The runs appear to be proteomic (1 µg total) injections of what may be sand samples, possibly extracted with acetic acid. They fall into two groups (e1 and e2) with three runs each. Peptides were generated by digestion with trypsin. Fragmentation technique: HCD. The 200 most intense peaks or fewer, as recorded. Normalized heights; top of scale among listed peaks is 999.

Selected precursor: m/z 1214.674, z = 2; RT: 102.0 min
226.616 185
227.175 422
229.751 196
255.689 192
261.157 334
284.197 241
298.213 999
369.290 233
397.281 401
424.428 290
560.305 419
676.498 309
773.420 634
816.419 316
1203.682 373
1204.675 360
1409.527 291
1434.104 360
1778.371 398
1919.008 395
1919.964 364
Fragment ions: 261.157 [y2 +NK] | 560.305 [y5 +GEL] | 773.420 [y8 +GGV] | 1203.682 [y12] | 1919.008 [y19] | 227.175 [b2 +IL] | 298.213 [b3 +A] | 397.281 [b4 +V] | 369.290 [a4] | 284.197 [internal LAV]
Likeliest peptide: ILAVIGDEDTVVGFLLGGVGELNK
Chance of being right: 90%
Alternatives: nothing close
Modifications: none
Chemical formula: C110H182N26O35
Share of listed intensity explained: 58%
Bonds covered: 8 of 23
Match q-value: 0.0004
Observed mass: 2427.333 Da